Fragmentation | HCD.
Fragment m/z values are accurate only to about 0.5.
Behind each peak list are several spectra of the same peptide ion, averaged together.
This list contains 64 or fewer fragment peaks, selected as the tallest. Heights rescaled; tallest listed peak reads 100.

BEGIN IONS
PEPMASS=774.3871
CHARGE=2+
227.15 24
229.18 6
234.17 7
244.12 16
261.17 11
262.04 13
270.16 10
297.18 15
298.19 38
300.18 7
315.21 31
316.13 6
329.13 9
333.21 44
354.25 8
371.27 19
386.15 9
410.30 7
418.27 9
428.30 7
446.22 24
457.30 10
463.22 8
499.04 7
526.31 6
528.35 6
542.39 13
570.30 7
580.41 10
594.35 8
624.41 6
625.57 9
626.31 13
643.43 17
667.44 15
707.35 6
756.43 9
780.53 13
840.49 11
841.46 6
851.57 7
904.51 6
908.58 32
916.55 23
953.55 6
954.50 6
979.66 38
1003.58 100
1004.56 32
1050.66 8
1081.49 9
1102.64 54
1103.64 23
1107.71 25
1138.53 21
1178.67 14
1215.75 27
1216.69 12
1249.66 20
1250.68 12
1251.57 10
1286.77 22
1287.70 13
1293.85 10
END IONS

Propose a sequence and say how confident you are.
C[+57.0215]TALVSC[+57.0215]LTGNPVR 99%

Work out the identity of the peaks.
y3 = 371.27, y5 = 542.39, y6 = 643.43, y7 = 756.43, y8 = 916.55, y9 = 1003.58, y10 = 1102.64, y11 = 1215.75, y12 = 1286.77, b2 = 262.04, b3 = 333.21, b4 = 446.22, y3-NH3 = 354.25, y6-NH3 = 626.31, b2-H2O = 244.12, b3-H2O = 315.21, b4-H2O = 428.30, b5-NH3 = 528.35, a2 = 234.17, a4 = 418.27, y9 iso1 = 1004.56, y10 iso1 = 1103.64, y11 iso1 = 1216.69, y12 iso1 = 1287.70